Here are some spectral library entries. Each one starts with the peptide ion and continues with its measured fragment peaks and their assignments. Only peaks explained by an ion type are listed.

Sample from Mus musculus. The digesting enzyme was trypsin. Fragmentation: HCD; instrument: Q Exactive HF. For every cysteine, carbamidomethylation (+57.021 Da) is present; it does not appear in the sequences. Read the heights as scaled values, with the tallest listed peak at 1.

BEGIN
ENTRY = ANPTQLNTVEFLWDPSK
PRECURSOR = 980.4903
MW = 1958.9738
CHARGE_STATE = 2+
      m/z      Int.       ion
=============================
   120.08      0.11    imm. F
   129.10      0.14    y1-H2O
   147.11      0.16        y1
   159.09      0.08    imm. W
   169.06      0.08    b2-NH3
   171.11      0.20 int. PT-CO
   181.10      0.18 int. PT-H2O
   185.09      0.07   int. PS
   186.09      0.25        b2
   199.11      0.22   int. PT
   212.10      0.08   int. NP
   216.13      0.09    y2-H2O
   230.11      0.09   int. TQ
   234.14      0.15        y2
   309.15      0.39 int. PTQ-H2O
   313.19      0.08    y3-H2O
   327.16      0.47  int. PTQ
   331.20      1.00        y3
   366.18      0.07    b4-H2O
   440.25      0.13 int. PTQL
   446.22      0.27        y4
   495.22      0.06    b5-NH3
   554.29      0.09 int. PTQLN
   625.33      0.06        b6
   632.30      0.31        y5
   745.38      0.16        y6
   892.45      0.18        y7
  1021.50      0.23        y8
  1120.56      0.15        y9
  1221.61      0.15       y10
  1318.62      0.07   y11-NH3
  1335.65      0.26       y11
  1448.74      0.22       y12
END
Chance of being right: 99%